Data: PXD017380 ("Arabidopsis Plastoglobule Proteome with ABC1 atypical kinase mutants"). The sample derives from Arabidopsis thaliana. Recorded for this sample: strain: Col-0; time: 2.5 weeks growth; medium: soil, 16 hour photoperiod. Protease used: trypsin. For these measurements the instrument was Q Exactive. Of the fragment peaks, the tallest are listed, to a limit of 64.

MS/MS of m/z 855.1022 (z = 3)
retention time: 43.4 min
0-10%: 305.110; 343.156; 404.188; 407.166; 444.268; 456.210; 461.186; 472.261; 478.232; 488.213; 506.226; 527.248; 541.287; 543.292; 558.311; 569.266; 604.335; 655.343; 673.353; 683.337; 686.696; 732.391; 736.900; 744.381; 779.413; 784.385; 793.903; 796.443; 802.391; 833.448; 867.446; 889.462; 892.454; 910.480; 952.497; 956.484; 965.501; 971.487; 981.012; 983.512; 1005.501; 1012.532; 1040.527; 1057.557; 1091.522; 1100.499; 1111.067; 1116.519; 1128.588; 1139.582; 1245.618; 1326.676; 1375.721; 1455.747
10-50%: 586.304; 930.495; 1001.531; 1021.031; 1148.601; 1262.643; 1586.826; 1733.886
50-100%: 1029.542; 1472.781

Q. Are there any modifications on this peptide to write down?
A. No, nothing to report.

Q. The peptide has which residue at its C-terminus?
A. Lysine, symbol K.

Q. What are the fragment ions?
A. y5 at 604.335, y6 +Q at 732.391, y7 +T at 833.448, y8 +P at 930.495, y9 +A at 1001.531, y10 +F at 1148.601, y11 +N at 1262.643, y12 +L at 1375.721, y13 +P at 1472.781, y13++ at 736.900, y14 +N at 1586.826, y14++ at 793.903, y15 +F at 1733.886, y15++ at 867.446, y17++ +GI at 952.497, y18++ +G at 981.012, y19++ +P at 1029.542, y20++ +Y at 1111.067, y21++ +G at 1139.582, b5 at 506.226, b11 at 1091.522, y9-H2O at 983.512, y11-NH3 at 1245.618, y13-NH3 at 1455.747, y19-NH3++ at 1021.031, b5-H2O at 488.213, a5 at 478.232, internal PTQE at 456.210, internal IFNP at 472.261, internal PTQEA at 527.248, internal PLNFA at 543.292, internal PGGIFN at 586.304, internal PTQEAK at 655.343

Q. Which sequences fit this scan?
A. GEVGYPGGIFNPLNFAPTQEAKEK, confident, 99%